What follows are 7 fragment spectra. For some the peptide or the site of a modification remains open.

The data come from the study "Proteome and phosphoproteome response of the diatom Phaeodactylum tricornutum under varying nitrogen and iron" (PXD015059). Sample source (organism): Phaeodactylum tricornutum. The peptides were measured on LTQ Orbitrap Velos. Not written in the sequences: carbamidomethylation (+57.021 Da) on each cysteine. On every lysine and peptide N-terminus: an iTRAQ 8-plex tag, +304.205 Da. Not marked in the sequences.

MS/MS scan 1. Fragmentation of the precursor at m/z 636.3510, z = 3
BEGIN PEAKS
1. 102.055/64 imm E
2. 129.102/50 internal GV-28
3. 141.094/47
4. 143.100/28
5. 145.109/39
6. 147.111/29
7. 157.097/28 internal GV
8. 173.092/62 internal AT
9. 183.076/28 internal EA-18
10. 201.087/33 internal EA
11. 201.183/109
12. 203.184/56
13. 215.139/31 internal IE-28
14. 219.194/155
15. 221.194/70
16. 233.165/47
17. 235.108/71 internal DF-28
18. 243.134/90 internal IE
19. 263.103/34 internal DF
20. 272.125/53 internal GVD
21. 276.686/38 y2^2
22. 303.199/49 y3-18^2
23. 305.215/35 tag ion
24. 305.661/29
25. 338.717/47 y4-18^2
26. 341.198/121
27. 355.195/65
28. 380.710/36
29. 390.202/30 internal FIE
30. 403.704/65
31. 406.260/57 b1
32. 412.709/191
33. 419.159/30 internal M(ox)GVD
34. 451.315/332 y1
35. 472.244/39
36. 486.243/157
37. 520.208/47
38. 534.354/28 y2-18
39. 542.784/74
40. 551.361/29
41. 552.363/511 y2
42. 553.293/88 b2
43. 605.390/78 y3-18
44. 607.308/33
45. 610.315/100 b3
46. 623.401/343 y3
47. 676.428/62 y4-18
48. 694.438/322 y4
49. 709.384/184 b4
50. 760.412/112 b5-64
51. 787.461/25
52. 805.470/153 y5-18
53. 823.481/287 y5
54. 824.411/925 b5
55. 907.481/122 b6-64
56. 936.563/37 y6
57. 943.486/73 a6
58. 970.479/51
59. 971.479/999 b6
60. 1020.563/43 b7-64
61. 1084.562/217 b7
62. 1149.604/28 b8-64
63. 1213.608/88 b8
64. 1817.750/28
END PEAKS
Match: TM(ox)GVDFIEAATK
Match probability: 0.99

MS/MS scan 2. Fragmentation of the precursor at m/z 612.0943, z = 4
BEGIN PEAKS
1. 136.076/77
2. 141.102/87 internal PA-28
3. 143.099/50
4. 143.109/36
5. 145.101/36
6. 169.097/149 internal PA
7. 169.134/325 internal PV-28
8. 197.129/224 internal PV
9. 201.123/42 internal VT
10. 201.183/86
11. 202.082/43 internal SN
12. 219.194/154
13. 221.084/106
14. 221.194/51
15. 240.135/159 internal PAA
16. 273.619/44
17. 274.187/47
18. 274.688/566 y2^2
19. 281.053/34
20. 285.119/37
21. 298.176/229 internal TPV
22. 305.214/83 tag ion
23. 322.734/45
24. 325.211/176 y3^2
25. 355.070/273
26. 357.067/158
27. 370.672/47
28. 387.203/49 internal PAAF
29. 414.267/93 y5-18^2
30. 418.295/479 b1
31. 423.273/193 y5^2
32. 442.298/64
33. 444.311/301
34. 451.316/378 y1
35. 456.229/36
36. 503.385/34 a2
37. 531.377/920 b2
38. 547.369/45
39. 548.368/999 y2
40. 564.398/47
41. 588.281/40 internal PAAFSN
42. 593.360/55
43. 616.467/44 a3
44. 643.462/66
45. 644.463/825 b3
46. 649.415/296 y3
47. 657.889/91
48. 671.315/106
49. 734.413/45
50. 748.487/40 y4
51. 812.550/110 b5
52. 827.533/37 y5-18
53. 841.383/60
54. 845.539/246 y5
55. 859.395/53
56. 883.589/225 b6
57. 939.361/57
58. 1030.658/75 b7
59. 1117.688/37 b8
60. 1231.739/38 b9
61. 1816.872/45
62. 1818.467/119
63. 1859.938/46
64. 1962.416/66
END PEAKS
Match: IIIPAAFSNT(ph)STPVTPK
Match probability: 0.40
Other candidates: IIIPAAFSNTST(ph)PVTPK (0.30); IIIPAAFSNTS(ph)TPVTPK (0.25); IIIPAAFS(ph)NTSTPVTPK (0.05)

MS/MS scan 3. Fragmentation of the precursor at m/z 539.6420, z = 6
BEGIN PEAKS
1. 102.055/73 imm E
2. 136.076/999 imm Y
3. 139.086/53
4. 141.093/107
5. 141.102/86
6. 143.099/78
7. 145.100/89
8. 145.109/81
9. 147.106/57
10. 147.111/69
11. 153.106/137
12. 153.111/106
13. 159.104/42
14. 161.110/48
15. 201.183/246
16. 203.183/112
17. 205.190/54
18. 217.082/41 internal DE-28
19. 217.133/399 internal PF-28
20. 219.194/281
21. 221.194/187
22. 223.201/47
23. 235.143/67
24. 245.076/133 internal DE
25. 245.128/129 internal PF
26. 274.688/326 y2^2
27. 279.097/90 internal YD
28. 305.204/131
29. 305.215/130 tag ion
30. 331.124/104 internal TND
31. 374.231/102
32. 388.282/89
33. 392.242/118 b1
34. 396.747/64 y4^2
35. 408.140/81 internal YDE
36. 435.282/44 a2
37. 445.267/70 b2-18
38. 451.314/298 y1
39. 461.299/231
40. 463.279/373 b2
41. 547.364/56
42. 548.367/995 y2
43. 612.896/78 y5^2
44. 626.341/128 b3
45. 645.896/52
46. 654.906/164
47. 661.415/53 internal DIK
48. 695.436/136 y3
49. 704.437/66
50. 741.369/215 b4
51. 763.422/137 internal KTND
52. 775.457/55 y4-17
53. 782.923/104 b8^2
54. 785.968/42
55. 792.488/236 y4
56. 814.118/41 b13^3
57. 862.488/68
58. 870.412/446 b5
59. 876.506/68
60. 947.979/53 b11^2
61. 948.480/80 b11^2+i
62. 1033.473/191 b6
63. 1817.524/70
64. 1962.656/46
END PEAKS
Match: SAYDEYVKTNDIKPFPK at M+1
Match probability: 0.75
Other candidates: SAYDEYVKTN(deam)DIKPFPK (0.25)

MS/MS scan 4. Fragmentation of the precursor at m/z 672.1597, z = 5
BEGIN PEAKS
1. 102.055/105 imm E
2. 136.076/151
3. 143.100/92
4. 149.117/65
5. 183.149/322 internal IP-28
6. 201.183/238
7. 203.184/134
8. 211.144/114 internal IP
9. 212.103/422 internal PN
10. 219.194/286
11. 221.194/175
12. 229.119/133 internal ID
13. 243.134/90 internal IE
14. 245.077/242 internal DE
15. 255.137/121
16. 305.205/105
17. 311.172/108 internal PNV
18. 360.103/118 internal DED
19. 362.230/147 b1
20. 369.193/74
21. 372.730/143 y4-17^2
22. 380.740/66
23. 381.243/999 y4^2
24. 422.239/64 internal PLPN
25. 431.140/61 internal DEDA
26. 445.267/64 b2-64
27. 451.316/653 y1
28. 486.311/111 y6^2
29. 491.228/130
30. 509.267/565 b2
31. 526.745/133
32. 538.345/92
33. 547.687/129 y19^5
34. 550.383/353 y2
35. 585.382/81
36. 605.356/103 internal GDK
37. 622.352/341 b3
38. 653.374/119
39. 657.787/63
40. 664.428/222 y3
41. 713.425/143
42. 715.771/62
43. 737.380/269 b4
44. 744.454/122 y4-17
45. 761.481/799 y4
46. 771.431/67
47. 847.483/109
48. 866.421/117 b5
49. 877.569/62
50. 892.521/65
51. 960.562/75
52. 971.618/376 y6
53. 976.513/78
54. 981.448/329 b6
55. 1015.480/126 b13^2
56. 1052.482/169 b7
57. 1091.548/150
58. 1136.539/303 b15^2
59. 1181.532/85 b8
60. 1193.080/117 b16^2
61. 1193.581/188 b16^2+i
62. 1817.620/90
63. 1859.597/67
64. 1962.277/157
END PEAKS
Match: GM(ox)IDEDAEDEGDKIEIPLPNVK at M+1
Match probability: 0.99

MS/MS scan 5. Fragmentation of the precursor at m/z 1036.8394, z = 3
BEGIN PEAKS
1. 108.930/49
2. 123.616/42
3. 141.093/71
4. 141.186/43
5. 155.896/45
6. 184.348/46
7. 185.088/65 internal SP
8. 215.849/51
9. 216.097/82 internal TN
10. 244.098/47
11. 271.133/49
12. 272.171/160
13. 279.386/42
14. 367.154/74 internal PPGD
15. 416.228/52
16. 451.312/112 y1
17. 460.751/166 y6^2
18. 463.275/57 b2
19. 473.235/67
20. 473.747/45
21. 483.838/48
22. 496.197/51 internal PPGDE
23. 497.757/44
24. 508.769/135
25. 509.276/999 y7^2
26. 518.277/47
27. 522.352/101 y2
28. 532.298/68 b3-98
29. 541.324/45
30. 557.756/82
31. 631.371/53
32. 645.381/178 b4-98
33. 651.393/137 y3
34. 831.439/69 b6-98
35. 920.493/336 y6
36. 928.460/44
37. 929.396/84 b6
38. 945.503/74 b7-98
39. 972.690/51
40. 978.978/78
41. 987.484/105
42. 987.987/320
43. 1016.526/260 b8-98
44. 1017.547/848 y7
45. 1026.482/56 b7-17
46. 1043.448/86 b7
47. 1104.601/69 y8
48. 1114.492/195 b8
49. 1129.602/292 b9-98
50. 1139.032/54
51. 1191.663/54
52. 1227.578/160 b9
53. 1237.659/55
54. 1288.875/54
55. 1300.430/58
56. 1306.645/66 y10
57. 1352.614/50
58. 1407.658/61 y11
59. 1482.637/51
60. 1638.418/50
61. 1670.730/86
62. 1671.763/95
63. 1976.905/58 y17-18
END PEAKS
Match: SAS(ph)IGENAIGTTTNTDSSPPGDEAK
Match probability: 0.75
Other candidates: S(ph)ASIGENAIGTTTNTDSSPPGDEAK (0.15)

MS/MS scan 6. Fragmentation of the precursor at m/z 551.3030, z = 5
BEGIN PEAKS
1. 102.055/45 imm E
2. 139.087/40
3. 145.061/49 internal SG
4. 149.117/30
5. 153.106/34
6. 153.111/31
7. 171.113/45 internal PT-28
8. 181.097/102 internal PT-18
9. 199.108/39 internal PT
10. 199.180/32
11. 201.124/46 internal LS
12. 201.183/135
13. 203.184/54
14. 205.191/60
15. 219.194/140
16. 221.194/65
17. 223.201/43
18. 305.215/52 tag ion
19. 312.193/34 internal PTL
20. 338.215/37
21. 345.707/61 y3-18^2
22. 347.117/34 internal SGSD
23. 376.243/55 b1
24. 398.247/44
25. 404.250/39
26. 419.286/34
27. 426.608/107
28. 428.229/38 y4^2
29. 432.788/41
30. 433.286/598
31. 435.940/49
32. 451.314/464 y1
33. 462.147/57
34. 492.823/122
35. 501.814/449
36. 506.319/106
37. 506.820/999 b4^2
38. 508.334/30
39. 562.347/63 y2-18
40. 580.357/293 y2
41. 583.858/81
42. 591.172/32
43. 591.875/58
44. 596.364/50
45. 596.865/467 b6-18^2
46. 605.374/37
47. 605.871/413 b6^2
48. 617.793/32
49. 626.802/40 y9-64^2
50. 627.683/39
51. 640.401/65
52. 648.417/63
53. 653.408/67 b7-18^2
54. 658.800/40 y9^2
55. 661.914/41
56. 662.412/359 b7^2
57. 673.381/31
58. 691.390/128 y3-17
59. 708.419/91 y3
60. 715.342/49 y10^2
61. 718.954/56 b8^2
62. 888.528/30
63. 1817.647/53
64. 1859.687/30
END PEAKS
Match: AGKFPTLLSGSDDM(ox)QEK
Match probability: 0.99

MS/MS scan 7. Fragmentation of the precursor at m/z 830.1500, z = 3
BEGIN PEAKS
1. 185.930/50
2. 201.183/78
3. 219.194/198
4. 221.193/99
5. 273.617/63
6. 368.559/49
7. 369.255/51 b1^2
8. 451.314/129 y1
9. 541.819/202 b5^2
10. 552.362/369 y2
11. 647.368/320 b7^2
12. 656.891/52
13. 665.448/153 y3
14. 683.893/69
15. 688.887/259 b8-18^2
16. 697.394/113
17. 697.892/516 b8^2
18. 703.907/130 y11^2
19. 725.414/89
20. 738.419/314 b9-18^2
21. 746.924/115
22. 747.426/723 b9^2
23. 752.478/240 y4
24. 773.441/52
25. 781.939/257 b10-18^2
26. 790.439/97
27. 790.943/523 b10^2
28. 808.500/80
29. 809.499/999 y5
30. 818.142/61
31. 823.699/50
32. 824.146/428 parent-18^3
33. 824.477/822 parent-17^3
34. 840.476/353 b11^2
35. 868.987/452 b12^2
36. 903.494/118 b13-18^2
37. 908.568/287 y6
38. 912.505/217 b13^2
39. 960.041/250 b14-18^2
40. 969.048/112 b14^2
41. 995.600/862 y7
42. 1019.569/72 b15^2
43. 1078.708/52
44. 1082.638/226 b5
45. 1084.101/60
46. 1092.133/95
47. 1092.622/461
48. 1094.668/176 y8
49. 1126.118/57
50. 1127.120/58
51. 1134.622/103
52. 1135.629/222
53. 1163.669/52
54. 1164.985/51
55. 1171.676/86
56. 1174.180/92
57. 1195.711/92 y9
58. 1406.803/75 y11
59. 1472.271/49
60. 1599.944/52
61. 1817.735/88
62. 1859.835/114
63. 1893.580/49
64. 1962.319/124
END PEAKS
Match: KGSSNPNTVSVGSITK
Match probability: 0.99